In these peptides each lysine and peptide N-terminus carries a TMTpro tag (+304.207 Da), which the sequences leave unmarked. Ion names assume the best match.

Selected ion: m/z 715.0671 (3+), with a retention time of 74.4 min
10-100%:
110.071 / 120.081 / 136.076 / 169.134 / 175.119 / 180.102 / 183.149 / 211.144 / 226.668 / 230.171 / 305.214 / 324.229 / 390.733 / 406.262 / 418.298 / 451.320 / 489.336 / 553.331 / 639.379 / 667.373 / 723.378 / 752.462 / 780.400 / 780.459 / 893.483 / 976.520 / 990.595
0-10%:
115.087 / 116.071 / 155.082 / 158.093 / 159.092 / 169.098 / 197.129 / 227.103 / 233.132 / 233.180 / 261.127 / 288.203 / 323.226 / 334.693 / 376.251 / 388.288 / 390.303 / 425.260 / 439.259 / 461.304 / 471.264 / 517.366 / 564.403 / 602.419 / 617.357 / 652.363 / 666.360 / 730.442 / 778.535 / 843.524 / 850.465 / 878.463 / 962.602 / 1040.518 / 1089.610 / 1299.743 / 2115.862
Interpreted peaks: 175.119 [y1] | 288.203 [y2] | 666.360 [y6] | 723.378 [y7] | 780.400 [y8] | 893.483 [y9] | 1040.518 [y10] | 406.262 [b1] | 553.331 [b2] | 667.373 [b3] | 780.459 [b4] | 990.595 [b6] | 158.093 [y1-NH3] | 976.520 [y10-CH4SO] | 1089.610 [y11-CH4SO] | 1299.743 [y13-CH4SO] | 639.379 [a3] | 752.462 [a4] | 962.602 [a6] | 183.149 [internal LP-CO] | 211.144 [internal LP] | 233.132 [internal LM[Oxidation]-CO] | 261.127 [internal LM[Oxidation]] | 324.229 [internal LPL] | 471.264 [internal PLLM[Oxidation]] | 120.081 [F immonium] | 136.076 [Y immonium] | 305.214 [tag ion]
Peptide call: TFNLPLLM[Oxidation]LGGGGYTIR
Reliability: high
Elemental formula: C92[13C]7H160N22[15N]2O26S; Precursor mass error: -1.7 ppm; Intensity explained: 70%; Bond coverage: 12 of 16; Protein: Histone deacetylase 2 (HDAC2, Q92769); Protein positions: 291-307; Residues the ladder does not order: P5-L6, G12-T15

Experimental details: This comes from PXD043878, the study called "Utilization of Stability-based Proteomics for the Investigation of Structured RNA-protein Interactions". Source species: Homo sapiens. Conditions of this sample: strain: LNCaP; material: nuclear lysate. Proteolysis: trypsin. For these measurements the instrument was Orbitrap Exploris 480 and fragmentation was done by HCD.